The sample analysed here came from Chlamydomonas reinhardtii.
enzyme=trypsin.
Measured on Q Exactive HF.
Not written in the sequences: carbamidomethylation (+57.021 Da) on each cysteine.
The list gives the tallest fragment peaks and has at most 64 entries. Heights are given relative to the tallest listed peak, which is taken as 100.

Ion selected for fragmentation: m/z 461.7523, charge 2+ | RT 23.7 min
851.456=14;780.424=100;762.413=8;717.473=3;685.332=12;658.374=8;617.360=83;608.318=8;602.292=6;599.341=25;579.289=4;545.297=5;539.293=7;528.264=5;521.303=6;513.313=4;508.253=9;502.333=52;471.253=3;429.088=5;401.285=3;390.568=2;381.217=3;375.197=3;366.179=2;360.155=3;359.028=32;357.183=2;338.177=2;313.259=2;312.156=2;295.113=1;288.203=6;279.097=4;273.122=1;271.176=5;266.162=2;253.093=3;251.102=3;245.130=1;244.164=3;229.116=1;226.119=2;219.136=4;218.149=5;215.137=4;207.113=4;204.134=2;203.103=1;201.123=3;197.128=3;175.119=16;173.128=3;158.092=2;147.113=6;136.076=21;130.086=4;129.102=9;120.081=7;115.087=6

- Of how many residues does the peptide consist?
  Its length is 8 residues.

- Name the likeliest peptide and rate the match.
  AAYDTILR (0.99)

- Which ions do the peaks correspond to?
  y1 +R = 175.119, y2 +L = 288.203, y3 +I = 401.285, y4 +T = 502.333, y5 +D = 617.360, y6 +Y = 780.424, y7 +A = 851.456, y1-NH3 = 158.092, y2-NH3 = 271.176, y6-H2O = 762.413, a2 = 115.087, internal TI-H2O = 197.128, internal TI = 215.137, internal YD-CO = 251.102, internal YD = 279.097, immonium Y = 136.076

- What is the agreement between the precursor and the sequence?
  We calculate m/z 461.7533, so the error is -2.1 ppm.